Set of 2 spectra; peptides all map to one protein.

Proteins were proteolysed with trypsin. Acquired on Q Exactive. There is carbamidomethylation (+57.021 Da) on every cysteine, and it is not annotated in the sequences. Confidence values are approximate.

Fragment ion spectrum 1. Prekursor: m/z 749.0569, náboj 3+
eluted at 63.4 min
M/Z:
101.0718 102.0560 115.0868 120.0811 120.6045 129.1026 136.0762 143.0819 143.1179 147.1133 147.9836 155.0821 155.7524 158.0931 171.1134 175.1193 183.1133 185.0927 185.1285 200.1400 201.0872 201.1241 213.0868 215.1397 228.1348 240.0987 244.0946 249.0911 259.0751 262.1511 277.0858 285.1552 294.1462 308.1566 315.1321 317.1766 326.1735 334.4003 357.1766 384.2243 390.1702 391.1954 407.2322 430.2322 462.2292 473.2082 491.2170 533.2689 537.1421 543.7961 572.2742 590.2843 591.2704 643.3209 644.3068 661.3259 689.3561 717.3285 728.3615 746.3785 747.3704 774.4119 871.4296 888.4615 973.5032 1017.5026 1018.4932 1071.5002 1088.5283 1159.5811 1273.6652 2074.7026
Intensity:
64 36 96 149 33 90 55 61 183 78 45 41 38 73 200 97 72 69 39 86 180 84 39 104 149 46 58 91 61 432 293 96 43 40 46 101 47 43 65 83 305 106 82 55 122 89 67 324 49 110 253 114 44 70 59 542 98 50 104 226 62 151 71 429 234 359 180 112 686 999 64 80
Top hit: M[Oxidation]ELTVVGINIAAENLQAAESR 0.99
Explained peaks: [(1159.58, "y11"), (1088.53, "y10"), (661.33, "y6"), (262.15, "y2"), (888.46, "y8"), (1017.50, "y9"), (533.27, "y5"), (390.17, "b3"), (277.09, "b2"), (572.27, "b5-H2O"), (973.50, "b9"), (746.38, "b7"), (171.11, "internal-GI"), (143.12, "internal-GI-CO"), (201.09, "internal-AE"), (774.41, "y7"), (228.13, "internal-IN"), (462.23, "y4"), (590.28, "b5"), (1071.50, "y10-NH3"), (391.20, "y3"), (215.14, "internal-LT"), (728.36, "b7-H2O"), (689.36, "b6"), (175.12, "y1"), (285.16, "internal-GIN"), (115.09, "internal-AA-CO"), (249.09, "a2"), (473.21, "b4-H2O"), (200.14, "internal-IN-CO"), (201.12, "internal-TV"), (384.22, "internal-VGIN"), (158.09, "y1-NH3"), (183.11, "internal-TV-H2O"), (871.43, "y8-NH3"), (643.32, "y6-H2O"), (491.22, "b4"), (357.18, "internal-ENL"), (101.07, "immonium Q"), (143.08, "internal-AA"), (259.08, "b2-H2O"), (644.31, "y6-NH3"), (244.09, "internal-EN"), (326.17, "b3-CH4SO"), (315.13, "internal-AEN"), (185.13, "internal-IA"), (213.09, "b2-CH4SO"), (102.06, "immonium E")]

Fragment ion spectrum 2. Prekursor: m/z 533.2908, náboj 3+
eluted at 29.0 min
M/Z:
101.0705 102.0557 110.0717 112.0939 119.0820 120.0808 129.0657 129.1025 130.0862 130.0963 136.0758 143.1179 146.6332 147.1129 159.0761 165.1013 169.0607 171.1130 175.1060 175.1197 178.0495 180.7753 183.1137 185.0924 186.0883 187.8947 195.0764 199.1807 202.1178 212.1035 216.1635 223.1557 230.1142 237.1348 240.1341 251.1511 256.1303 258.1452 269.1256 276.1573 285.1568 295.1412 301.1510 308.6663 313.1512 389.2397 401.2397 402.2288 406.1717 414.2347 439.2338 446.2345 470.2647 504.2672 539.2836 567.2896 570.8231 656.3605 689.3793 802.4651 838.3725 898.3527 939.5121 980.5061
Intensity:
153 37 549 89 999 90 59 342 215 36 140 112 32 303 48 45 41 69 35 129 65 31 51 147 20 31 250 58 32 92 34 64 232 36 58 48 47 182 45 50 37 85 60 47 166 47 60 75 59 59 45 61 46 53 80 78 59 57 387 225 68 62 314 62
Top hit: TQGATTVHIGKDIEK 0.99
Explained peaks: [(110.07, "immonium H"), (689.38, "y6"), (129.10, "y1-H2O"), (939.51, "y8"), (147.11, "y1"), (230.11, "b2"), (802.47, "y7"), (130.09, "y1-NH3"), (258.15, "y2-H2O"), (101.07, "immonium Q"), (143.12, "internal-IG-CO"), (212.10, "b2-H2O"), (539.28, "b11-NH3^2+"), (171.11, "internal-IG"), (223.16, "internal-HI-CO"), (446.23, "b9-H2O^2+"), (301.15, "internal-GKD"), (414.23, "internal-IGKD"), (129.07, "internal-GA"), (656.36, "y12^2+"), (504.27, "y4"), (276.16, "y2"), (251.15, "internal-HI"), (389.24, "y3"), (470.26, "y8^2+"), (269.13, "b3-H2O"), (102.06, "immonium E"), (237.13, "internal-VH"), (202.12, "a2"), (186.09, "internal-QG")]

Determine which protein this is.
Flagellin (TPE_2205, S6A8Z3, Treponema pedis).

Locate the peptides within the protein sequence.
TQGATTVHIGKDIEK (9-23), MELTVVGINIAAENLQAAESR (218-238).

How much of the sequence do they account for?
Covered residues: 36/280 (13%).